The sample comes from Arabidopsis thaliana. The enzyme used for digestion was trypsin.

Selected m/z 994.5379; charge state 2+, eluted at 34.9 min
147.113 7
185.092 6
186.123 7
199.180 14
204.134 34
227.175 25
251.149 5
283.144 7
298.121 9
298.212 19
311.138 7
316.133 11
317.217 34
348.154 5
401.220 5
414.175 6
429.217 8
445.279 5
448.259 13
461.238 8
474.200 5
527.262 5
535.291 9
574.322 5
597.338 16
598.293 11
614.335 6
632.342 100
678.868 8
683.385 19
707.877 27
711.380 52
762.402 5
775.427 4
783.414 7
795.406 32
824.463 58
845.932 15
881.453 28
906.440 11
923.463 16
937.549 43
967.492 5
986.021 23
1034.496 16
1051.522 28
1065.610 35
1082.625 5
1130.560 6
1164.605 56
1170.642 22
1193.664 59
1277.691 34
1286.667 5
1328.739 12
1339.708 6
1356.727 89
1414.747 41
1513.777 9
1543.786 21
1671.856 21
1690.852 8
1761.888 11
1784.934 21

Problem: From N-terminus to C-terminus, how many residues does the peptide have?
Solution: The peptide is 17 residues long.

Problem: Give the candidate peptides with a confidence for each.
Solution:
#1 ILAFEHLLQQYPSMLGK	almost certain, 99%

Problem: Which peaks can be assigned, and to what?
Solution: 147.113 -> y1+, 204.134 -> y2+, 317.217 -> y3+, 448.259 -> y4+, 535.291 -> y5+, 632.342 -> y6+, 795.406 -> y7+, 923.463 -> y8+, 1051.522 -> y9+, 1164.605 -> y10+, 1277.691 -> y11+, 1414.747 -> y12+, 707.877 -> y12++, 1543.786 -> y13+, 1690.852 -> y14+, 845.932 -> y14++, 1761.888 -> y15+, 881.453 -> y15++, 227.175 -> b2+, 298.212 -> b3+, 445.279 -> b4+, 574.322 -> b5+, 711.380 -> b6+, 824.463 -> b7+, 937.549 -> b8+, 1065.610 -> b9+, 1193.664 -> b10+, 597.338 -> b10++, 1356.727 -> b11+, 678.868 -> b11++, 1671.856 -> b14+, 1784.934 -> b15+, 186.123 -> y2-H2O+, 614.335 -> y6-H2O+, 906.440 -> y8-NH3+, 1034.496 -> y9-NH3+, 1339.708 -> b11-NH3+, 762.402 -> b13-NH3++, 199.180 -> a2+, 683.385 -> a6+, 1328.739 -> a11+, 986.021 -> precursor-NH3++, 185.092 -> PS internal, 251.149 -> HL internal, 298.121 -> PSM-H2O internal, 316.133 -> PSM internal, 348.154 -> AFE internal, 414.175 -> FEH internal, 429.217 -> PSML internal, 461.238 -> LAFE internal, 527.262 -> FEHL internal

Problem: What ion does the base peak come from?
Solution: The peak at m/z 632.342 is y6+: the last 6 residues (PSMLGK), charge 1+.

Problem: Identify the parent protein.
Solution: Probable alpha,alpha-trehalose-phosphate synthase [UDP-forming] 10 (TPS10, O80738), residues 353 to 369; it is shared, with other genes numbering 3.

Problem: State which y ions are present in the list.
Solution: y1, y2, y3, y4, y5, y6, y7, y8, y9, y10, y11, y12, y13, y14 and y15.

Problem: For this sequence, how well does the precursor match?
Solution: Error +0.6 ppm vs. calculated m/z 994.5373.